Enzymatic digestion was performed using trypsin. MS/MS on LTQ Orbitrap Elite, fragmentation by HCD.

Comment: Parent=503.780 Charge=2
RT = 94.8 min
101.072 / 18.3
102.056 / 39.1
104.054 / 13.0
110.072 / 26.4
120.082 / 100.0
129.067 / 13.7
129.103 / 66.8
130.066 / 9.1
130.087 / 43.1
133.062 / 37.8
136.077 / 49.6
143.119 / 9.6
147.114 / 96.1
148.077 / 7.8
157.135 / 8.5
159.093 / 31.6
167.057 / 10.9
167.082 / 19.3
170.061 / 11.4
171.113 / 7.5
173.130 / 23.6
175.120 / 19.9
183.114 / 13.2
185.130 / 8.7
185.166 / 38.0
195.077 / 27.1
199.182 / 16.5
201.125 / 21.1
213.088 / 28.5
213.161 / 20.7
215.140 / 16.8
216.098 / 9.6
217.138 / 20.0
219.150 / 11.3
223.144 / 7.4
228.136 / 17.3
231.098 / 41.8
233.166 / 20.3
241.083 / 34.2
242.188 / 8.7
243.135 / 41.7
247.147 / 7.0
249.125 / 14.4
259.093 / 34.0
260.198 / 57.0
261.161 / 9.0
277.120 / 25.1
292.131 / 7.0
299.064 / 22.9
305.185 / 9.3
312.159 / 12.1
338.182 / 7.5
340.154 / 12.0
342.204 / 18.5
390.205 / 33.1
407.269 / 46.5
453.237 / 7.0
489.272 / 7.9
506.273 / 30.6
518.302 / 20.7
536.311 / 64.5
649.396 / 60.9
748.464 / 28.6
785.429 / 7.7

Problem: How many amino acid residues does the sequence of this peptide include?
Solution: Peptide length = 8 residues.

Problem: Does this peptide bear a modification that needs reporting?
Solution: None to report.

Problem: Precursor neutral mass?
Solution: Mass (neutral) 1005.545 Da, computed as (m/z − 1.00728) × 2.

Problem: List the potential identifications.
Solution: EEVIEFLK (99%)

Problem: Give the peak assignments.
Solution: 120.082 = imm F; 147.114 = y1; 129.103 = y1-H2O; 536.311 = y4; 649.396 = y5; 260.198 = y2; 407.269 = y3; 130.087 = y1-NH3; 231.098 = a2; 243.135 = internal IE; 102.056 = a1; 185.166 = internal VI-CO; 241.083 = b2-H2O; 259.093 = b2; 390.205 = internal IEF; 748.464 = y6; 277.120 = internal EF; 213.161 = internal VI; 518.302 = y4-H2O; 233.166 = internal FL-CO; 342.204 = internal EVI; 215.140 = internal IE-CO; 249.125 = internal EF-CO; 340.154 = b3-H2O; 261.161 = internal FL; 242.188 = y2-H2O; 489.272 = internal VIEF; 453.237 = b4-H2O